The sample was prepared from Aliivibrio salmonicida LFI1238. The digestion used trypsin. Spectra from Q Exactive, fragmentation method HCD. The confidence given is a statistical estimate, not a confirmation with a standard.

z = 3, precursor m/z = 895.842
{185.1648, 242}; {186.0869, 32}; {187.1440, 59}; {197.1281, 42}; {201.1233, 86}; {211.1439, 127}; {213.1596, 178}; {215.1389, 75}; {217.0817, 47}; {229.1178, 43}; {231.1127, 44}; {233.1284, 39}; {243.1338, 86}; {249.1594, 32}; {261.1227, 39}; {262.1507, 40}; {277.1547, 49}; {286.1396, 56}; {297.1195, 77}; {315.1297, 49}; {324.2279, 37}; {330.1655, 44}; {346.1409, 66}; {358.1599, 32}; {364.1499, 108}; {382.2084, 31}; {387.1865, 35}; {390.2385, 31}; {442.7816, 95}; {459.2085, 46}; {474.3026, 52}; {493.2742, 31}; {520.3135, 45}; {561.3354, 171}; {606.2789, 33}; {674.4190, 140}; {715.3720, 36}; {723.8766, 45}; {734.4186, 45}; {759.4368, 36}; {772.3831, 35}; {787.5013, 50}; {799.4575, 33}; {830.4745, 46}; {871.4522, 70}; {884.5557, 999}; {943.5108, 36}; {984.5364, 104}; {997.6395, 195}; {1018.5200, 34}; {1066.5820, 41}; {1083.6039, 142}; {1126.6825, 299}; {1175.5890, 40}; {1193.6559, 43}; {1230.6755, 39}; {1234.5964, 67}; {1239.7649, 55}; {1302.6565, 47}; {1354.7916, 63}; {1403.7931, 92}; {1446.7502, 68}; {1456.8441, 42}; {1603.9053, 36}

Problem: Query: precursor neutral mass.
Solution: (m/z − 1.00728) × 3 = 2684.504 Da.

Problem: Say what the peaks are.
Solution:
* 262.15 = y2
* 474.30 = y4
* 561.34 = y5
* 674.42 = y6
* 787.50 = y7
* 884.56 = y8
* 442.78 = y8++
* 997.64 = y9
* 1126.68 = y10
* 1239.76 = y11
* 1354.79 = y12
* 213.16 = b2
* 799.46 = b7
* 984.54 = b9
* 1083.60 = b10
* 1230.68 = b11
* 1446.75 = b13
* 723.88 = b13++
* 1066.58 = b10-NH3
* 185.16 = a2
* 186.09 = internal NA
* 201.12 = internal VT
* 211.14 = internal LP
* 215.14 = internal IE-CO
* 217.08 = internal TD
* 229.12 = internal DI
* 243.13 = internal IE
* 324.23 = internal LPL
* 330.17 = internal TDI
* 346.14 = internal FTD-H2O
* 358.16 = internal DIE
* 364.15 = internal FTD
* 459.21 = internal TDIE

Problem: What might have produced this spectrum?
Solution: LVTDEKLNAVFTDIELPLISVLSR (confident)

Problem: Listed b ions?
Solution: b2, b7, b9, b10, b11 and b13.

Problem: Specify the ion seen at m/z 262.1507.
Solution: The ion y2 gives the peak at m/z 262.1507; it corresponds to the last 2 residues (SR), charge 1+.

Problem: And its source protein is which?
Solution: DNA polymerase I (polA, B6EPK8), residues 521 to 544.

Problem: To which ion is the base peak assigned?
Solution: The signal at m/z 884.5557 is annotated y8: the last 8 residues (PLISVLSR), charge 1+.